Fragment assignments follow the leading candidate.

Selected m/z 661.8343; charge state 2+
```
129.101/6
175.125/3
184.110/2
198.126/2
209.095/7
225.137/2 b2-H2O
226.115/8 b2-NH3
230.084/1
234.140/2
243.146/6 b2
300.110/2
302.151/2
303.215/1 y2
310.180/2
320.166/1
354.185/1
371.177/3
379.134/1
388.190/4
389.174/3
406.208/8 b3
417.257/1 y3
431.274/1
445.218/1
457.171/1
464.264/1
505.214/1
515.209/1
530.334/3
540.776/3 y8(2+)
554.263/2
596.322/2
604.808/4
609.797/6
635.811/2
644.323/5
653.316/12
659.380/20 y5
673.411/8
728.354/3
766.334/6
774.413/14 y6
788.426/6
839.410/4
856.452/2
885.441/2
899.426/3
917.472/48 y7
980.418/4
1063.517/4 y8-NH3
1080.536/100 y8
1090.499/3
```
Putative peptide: NKYE[Methyl]DEINKR
Estimated confidence: 0.70
Alternative assignments: NKYED[Methyl]EINKR - 0.10; NKYEDE[Methyl]INKR - 0.05
The peaks do not settle the modification site.

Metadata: The sample: organism: Acanthamoeba castellanii; material: trophozoite cells; method: SDS-PAGE gel bands, nanoESI LC-MS/MS. Protein digestion was performed with trypsin.